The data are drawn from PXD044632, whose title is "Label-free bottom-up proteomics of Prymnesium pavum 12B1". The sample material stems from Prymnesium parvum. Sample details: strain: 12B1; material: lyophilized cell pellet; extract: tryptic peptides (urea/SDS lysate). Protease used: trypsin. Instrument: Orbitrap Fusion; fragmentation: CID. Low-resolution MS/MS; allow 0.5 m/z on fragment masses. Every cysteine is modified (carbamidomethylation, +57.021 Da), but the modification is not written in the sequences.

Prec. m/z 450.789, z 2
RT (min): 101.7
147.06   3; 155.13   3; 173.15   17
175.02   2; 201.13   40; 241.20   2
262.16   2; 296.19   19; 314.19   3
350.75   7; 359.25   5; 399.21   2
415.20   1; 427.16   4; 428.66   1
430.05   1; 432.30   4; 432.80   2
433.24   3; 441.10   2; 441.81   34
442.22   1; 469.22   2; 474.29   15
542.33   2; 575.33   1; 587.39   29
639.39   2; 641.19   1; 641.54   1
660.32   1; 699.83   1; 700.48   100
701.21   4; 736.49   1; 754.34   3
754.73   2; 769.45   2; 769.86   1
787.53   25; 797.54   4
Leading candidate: LSLIDVLK - 99%
Formula: C42H77N9O12
Calculated monoisotopic mass: 899.5692 Da
Intensity explained: 86%
Bond coverage: 6 of 7
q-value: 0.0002
Protein match: Uncharacterized protein (AB1Y20_010063, A0AB34K7U1)
Residues: 305-312
Organism: Prymnesium parvum
Precursor neutral mass: 899.563 Da
Residues whose order the peaks leave open: V6-L7
Ion assignments:
y6	700.48
b2	201.13
p-18^2+	441.81
y5	587.39
y7	787.53
b3-18	296.19
a2	173.15
y4	474.29
y6^2+	350.75
y3	359.25
b4	427.16
b3	314.19
b7	754.34
y1	147.06
b5	542.33